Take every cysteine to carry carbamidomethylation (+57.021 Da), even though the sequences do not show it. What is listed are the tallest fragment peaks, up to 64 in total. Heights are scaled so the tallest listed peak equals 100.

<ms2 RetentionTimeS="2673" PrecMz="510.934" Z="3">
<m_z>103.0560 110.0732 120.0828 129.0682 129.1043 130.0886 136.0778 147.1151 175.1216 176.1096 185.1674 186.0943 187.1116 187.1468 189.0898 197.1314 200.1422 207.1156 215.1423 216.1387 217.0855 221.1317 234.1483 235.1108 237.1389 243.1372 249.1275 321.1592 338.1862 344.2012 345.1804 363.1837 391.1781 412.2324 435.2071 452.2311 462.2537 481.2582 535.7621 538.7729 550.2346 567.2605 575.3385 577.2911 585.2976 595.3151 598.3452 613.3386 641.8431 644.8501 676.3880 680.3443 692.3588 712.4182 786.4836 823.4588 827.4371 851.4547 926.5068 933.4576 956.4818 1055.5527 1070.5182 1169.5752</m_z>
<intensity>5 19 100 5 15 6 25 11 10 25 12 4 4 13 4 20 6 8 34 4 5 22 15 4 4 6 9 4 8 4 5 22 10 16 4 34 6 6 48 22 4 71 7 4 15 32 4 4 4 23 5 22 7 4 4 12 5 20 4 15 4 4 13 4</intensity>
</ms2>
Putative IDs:
- FTIVHN(-17.03)GVIDNYR (prob. 0.70)
Fragment matches: 120.0828 is imm. F; 567.2605 is y4; 535.7621 is y9^2+; 452.2311 is y3; 215.1423 is internal TI; 136.0778 is imm. Y; 680.3443 is y5; 221.1317 is a2; 197.1314 is internal TI-H2O; 851.4547 is b8; 110.0732 is imm. H; 585.2976 is y10^2+; 933.4576 is y8; 187.1468 is internal TI-CO; 1070.5182 is y9; 823.4588 is a8; 175.1216 is y1; 391.1781 is internal VHN(-17.03)G; 249.1275 is b2; 338.1862 is y2; 692.3588 is y12^2+; 550.2346 is y4-NH3; 237.1389 is internal VH; 641.8431 is y11^2+; 435.2071 is y3-NH3; 321.1592 is y2-NH3; 598.3452 is b5; 344.2012 is b3-H2O; 1169.5752 is y10

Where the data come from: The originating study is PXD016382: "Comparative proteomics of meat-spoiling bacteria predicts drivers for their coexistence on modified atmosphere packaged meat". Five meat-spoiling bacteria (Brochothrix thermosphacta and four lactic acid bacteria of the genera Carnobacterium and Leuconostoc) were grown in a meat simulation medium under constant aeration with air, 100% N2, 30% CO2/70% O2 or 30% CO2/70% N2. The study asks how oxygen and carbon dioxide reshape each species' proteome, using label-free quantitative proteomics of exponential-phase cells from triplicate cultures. Proteins were digested with trypsin. Data were collected with HCD fragmentation on Q Exactive HF-X.